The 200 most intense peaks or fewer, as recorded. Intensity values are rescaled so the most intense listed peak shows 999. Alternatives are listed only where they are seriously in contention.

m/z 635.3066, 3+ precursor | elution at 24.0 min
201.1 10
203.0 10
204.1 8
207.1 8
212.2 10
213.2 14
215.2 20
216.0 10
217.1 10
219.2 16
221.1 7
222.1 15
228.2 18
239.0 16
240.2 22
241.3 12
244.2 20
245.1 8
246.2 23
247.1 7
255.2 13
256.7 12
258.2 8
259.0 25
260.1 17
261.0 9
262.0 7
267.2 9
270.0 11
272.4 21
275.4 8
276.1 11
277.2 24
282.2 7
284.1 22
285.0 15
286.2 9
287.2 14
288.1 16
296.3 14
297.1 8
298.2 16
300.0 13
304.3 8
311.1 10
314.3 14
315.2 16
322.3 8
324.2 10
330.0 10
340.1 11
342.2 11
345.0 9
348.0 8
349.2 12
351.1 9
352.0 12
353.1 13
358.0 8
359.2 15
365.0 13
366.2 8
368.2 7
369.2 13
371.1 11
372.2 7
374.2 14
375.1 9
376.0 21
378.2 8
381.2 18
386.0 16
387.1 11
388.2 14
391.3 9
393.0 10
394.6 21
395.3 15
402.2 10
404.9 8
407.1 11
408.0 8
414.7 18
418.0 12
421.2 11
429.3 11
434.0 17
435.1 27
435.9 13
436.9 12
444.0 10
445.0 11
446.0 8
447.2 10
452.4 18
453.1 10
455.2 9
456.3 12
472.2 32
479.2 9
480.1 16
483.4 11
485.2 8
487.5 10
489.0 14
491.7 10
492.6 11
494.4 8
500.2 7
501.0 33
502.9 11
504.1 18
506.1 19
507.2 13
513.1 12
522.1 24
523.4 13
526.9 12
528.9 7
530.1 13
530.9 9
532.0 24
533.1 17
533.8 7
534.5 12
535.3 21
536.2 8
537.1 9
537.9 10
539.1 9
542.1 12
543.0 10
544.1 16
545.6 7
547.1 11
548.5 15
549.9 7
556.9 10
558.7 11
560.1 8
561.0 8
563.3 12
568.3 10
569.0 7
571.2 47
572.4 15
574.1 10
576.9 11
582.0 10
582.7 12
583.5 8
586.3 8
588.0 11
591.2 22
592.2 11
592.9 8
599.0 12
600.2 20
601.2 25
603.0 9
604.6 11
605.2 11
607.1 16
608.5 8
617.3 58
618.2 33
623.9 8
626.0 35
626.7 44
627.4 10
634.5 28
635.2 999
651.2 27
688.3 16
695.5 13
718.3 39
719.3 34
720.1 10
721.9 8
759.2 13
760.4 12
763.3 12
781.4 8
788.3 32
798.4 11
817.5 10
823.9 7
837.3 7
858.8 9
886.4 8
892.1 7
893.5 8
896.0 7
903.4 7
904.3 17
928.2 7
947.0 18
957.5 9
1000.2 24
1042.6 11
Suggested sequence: EKEETTVSPN(+0.98)HEYALR
Chance of being right: 98%
PTMs: deamidation on N10
Formula: C81H126N22O31
Calculated mass: 1902.8959 Da
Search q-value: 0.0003
Protein match: Stage VI sporulation protein D (spoVID, P37963)
Matched peaks:
y2 288.1
y3 359.2
y4 522.1
y5 651.2
y6 788.3
y7 903.4
y8 1000.2
b5 617.3
b6 718.3
b8 904.3
b11^2 627.4

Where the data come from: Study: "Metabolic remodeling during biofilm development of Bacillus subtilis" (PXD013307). Derived from Bacillus subtilis subsp. subtilis NCIB 3610 = ATCC 6051 = DSM 10. Recorded for this sample: strain: NCIB 3610; material: pellicle biofilm cells; time: 28 h. Digestion enzyme: trypsin. Tandem mass spectra were obtained by HCD. Fragment masses are of low resolution, good to about 0.5 m/z.